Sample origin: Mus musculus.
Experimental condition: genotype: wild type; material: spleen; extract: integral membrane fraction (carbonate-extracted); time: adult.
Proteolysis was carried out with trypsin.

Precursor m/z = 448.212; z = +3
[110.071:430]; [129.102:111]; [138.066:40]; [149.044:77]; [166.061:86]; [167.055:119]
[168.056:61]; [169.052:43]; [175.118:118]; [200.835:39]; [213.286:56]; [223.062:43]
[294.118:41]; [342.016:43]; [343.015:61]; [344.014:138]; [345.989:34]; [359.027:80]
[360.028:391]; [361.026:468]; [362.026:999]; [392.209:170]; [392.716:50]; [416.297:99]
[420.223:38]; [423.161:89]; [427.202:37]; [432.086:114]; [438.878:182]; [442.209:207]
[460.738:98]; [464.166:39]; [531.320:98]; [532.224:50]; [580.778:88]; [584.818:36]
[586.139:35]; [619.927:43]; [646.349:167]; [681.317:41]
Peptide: (fo)-HQEHHDDIKR, 85% or anything else, 15%
Monoisotopic mass: 1341.6174 Da | Matched intensity: 35% | Bond coverage: 8 of 9 | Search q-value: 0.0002 | Precursor neutral mass: 1341.614 Da | Residues the ladder does not order: I8-K9
Matched peaks:
imm H: 110.071
a1: 138.066
b1: 166.061
y1: 175.118
b2: 294.118
y6++: 392.209
y3: 416.297
b3: 423.161
precursor-H2O+++: 442.209
y7++: 460.738
b7++: 464.166
y4: 531.320
QEHH internal: 532.224
y9-NH3++: 580.778
y5: 646.349